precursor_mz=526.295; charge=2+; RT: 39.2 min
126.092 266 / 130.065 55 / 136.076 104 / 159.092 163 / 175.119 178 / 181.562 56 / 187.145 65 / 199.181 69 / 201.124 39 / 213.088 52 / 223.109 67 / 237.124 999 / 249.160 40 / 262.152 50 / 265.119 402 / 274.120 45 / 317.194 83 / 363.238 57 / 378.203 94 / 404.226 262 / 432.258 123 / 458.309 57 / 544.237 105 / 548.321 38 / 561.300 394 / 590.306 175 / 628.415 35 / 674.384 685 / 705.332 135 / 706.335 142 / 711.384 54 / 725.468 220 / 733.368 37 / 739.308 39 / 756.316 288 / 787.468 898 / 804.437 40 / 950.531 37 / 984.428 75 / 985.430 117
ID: TYLLEK[Acetyl]SR (confidence 99%)
Modifications: acetylation on K6; Molecular formula: C47H78N12O15; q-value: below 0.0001; Source protein: Myosin-4 (MYO4, P32492); Taxon: Saccharomyces cerevisiae; Measured neutral mass: 1050.575 Da; Stretches of unproven order: none
Annotated peaks: 175.119 y1, 262.152 y2, 432.258 y3, 561.300 y4, 674.384 y5, 787.468 y6, 950.531 y7, 265.119 b2, 378.203 b3, 237.124 a2, 126.092 immonium K(ac)-NH3, 136.076 immonium Y

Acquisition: Sampled organism(s): Saccharomyces cerevisiae. Sample details: material: cells; medium: medium lacking leucine and uracil. The proteins had been digested by trypsin. Spectra from Orbitrap Eclipse, fragmentation method HCD.